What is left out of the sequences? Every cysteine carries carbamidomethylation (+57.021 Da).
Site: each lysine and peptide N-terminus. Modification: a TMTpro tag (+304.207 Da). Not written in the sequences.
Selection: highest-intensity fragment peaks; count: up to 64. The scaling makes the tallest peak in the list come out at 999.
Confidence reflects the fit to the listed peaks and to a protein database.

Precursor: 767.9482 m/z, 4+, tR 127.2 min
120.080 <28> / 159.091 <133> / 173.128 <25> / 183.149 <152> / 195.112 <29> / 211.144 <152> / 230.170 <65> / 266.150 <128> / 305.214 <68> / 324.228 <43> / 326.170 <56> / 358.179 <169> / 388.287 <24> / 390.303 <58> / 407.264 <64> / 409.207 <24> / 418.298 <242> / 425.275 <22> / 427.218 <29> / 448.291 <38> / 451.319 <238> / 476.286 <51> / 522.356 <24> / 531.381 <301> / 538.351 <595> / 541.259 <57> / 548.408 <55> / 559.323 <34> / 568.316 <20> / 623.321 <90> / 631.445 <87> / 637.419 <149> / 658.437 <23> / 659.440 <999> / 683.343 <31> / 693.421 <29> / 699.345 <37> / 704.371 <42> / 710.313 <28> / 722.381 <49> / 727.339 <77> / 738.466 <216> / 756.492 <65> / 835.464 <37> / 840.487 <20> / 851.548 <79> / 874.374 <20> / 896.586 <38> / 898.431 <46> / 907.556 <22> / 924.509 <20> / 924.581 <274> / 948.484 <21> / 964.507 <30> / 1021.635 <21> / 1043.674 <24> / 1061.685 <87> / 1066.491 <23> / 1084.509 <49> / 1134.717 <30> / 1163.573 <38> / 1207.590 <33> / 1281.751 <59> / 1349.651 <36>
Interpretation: LLQPPAPIM[Oxidation]PLDTNWPLLTVSK, probability 0.99
PTMs: oxidation on M9
Calculated monoisotopic mass: 3067.7641 Da
Precursor error: -0.1 ppm
Explained intensity: 84%
Bond coverage: 14 of 21
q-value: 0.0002
Organism: Mus musculus
Stretches of unproven order: P5-A6, P10-W15, P16-L17
Peak identities:
120.080 <28> unknown / 159.091 <133> imm W / 173.128 <25> unknown / 183.149 <152> int PI-CO / 195.112 <29> int PP / 211.144 <152> int PI / 230.170 <65> unknown / 266.150 <128> int PPA / 305.214 <68> tag ion / 324.228 <43> int PLL / 326.170 <56> int PLD / 358.179 <169> int PIM[Oxidation] / 388.287 <24> unknown / 390.303 <58> a1+ / 407.264 <64> unknown / 409.207 <24> unknown / 418.298 <242> b1+ / 425.275 <22> int PLLT / 427.218 <29> int PLDT / 448.291 <38> unknown / 451.319 <238> y1+ / 476.286 <51> int PPAPI / 522.356 <24> unknown / 531.381 <301> b2+ / 538.351 <595> y2+ / 541.259 <57> int PLDTN / 548.408 <55> unknown / 559.323 <34> unknown / 568.316 <20> int PIM[Oxidation]PL / 623.321 <90> int PPAPIM[Oxidation] / 631.445 <87> a3+ / 637.419 <149> y3+ / 658.437 <23> unknown / 659.440 <999> b3+ / 683.343 <31> int PIM[Oxidation]PLD / 693.421 <29> unknown / 699.345 <37> unknown / 704.371 <42> unknown / 710.313 <28> unknown / 722.381 <49> unknown / 727.339 <77> int PLDTNW / 738.466 <216> y4+ / 756.492 <65> b4+ / 835.464 <37> unknown / 840.487 <20> unknown / 851.548 <79> y5+ / 874.374 <20> unknown / 896.586 <38> a6+ / 898.431 <46> unknown / 907.556 <22> b6-NH3+ / 924.509 <20> unknown / 924.581 <274> b6+ / 948.484 <21> unknown / 964.507 <30> unknown / 1021.635 <21> b7+ / 1043.674 <24> y7-H2O+ / 1061.685 <87> y7+ / 1066.491 <23> unknown / 1084.509 <49> unknown / 1134.717 <30> b8+ / 1163.573 <38> unknown / 1207.590 <33> unknown / 1281.751 <59> b9+ / 1349.651 <36> unknown

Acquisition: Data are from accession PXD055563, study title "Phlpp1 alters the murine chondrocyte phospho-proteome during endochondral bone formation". This one is from Mus musculus. The sample: material: chondrocytes; extract: total protein (unenriched); fraction: 11. Cleaved with trypsin. Note that the instrument was Orbitrap Fusion Lumos.